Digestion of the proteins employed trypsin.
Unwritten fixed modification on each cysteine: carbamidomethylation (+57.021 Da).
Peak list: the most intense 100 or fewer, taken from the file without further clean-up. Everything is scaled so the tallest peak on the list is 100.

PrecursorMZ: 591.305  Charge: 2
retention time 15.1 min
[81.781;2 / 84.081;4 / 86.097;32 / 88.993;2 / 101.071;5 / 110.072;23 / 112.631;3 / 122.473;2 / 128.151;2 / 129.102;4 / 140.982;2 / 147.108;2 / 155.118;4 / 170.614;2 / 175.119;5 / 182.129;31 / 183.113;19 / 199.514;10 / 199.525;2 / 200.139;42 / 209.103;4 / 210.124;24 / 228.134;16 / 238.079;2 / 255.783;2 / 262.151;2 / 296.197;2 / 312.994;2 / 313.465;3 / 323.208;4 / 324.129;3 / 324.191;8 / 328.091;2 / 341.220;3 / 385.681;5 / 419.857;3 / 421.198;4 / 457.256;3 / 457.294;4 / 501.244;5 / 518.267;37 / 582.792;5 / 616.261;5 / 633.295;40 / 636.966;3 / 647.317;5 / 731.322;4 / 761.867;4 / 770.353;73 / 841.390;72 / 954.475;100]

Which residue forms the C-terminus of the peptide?
Residue: arginine (R).

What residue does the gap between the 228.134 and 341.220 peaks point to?
The residue mass of leucine or isoleucine (L/I) is 113.084, which matches the gap of 113.086.

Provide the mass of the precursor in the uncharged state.
Neutral mass = 2 × (m/z − 1.00728) = 1180.595 Da.

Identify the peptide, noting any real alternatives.
QVIAHDQQSR
Posterior probability: 0.99

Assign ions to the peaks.
954.475 y8
770.353 y6
841.390 y7
200.139 a2
633.295 y5
518.267 y4
86.097 Imm-L/I
210.124 b2-18
110.072 Imm-H
228.134 b2
324.191 b3-17
385.681 y6(2+)
582.792 precursor-17(2+)
175.119 y1
501.244 y4-17
647.317 b6-17
101.071 a1
323.208 b3-18
421.198 y7(2+)
209.103 AH internal
341.220 b3
324.129 AHD internal
262.151 y2

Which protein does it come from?
Fer-1-related (A0A5K4EP01), residues 1052 to 1061; it is shared, with other genes numbering 3.

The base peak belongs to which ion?
The ion y8 accounts for m/z 954.475: the last 8 residues (IAHDQQSR), charge 1+.